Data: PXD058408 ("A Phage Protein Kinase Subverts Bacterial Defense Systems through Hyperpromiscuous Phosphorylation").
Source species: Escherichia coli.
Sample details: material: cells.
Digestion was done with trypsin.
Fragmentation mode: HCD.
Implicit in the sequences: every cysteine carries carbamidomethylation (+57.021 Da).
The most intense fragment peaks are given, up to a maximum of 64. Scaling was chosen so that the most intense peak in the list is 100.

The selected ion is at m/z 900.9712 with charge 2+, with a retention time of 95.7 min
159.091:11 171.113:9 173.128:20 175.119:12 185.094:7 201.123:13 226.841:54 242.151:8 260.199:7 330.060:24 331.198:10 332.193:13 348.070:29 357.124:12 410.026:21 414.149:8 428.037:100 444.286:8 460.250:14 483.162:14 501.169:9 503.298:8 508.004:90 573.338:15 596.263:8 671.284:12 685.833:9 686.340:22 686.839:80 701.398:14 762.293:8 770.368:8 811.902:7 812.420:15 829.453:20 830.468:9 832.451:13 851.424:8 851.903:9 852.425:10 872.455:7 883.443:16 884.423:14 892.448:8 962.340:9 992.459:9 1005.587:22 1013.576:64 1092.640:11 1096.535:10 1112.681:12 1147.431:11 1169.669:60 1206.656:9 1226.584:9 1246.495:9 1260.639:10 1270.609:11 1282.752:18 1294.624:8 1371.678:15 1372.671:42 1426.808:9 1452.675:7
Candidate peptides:
1. EMNGSLGVLAQQLQNAK: 99%
Mods: none | Formula: C75H129N23O26S | Monoisotopic mass: 1799.9200 Da | Error: +4.4 ppm | Share of listed intensity explained: 28% | Taxon: Escherichia coli | Neutral mass: 1799.928 Da | Stretches of unproven order: E1-N3, G4-S5, G7-V8, L9-A10, N15-K17
Identified fragments:
159.091 11 unknown
171.113 9 unknown
173.128 20 unknown
175.119 12 unknown
185.094 7 unknown
201.123 13 y2-NH3
226.841 54 unknown
242.151 8 unknown
260.199 7 unknown
330.060 24 unknown
331.198 10 unknown
332.193 13 y3
348.070 29 unknown
357.124 12 b3-H2O
410.026 21 unknown
414.149 8 b4-H2O
428.037 100 unknown
444.286 8 unknown
460.250 14 y4
483.162 14 unknown
501.169 9 unknown
503.298 8 unknown
508.004 90 unknown
573.338 15 y5
596.263 8 unknown
671.284 12 b7-H2O
685.833 9 unknown
686.340 22 unknown
686.839 80 unknown
701.398 14 y6
762.293 8 unknown
770.368 8 unknown
811.902 7 unknown
812.420 15 y7-NH3
829.453 20 y7
830.468 9 unknown
832.451 13 unknown
851.424 8 unknown
851.903 9 unknown
852.425 10 unknown
872.455 7 unknown
883.443 16 b9-H2O
884.423 14 b9-NH3
892.448 8 precursor-NH3^2+
962.340 9 unknown
992.459 9 unknown
1005.587 22 unknown
1013.576 64 y9
1092.640 11 unknown
1096.535 10 unknown
1112.681 12 unknown
1147.431 11 unknown
1169.669 60 y11
1206.656 9 unknown
1226.584 9 unknown
1246.495 9 unknown
1260.639 10 unknown
1270.609 11 unknown
1282.752 18 y12
1294.624 8 unknown
1371.678 15 unknown
1372.671 42 unknown
1426.808 9 y14
1452.675 7 unknown